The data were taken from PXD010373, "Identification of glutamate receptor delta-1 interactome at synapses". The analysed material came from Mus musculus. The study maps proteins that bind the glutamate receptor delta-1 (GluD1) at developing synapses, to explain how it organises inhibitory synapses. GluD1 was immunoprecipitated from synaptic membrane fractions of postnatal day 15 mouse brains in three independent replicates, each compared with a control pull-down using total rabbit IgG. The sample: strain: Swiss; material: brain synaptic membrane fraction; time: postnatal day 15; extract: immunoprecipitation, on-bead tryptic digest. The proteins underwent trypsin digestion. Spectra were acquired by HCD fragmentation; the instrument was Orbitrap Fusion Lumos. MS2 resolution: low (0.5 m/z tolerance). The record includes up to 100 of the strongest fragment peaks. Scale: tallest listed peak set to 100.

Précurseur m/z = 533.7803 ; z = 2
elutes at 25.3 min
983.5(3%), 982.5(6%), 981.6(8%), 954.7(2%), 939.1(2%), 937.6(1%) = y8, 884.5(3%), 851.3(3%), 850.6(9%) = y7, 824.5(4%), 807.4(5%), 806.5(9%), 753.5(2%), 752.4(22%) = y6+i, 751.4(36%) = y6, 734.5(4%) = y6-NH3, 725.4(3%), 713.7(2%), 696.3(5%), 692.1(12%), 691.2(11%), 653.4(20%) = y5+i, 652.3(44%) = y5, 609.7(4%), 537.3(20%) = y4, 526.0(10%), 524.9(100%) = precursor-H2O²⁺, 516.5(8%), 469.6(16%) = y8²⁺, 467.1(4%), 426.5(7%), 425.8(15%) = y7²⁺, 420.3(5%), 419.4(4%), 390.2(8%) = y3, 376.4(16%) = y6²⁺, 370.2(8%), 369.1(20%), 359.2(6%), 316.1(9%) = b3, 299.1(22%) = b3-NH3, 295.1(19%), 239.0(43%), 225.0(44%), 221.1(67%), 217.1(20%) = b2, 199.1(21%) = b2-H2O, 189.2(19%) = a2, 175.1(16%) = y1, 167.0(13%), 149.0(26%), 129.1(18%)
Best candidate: ESVVDFSKR 0.99
Molecular formula: C46H75N13O16
Monoisotopic mass: 1065.5455 Da
Error: +0.5 ppm
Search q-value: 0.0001
Organism: Mus musculus
Observed mass: 1065.546 Da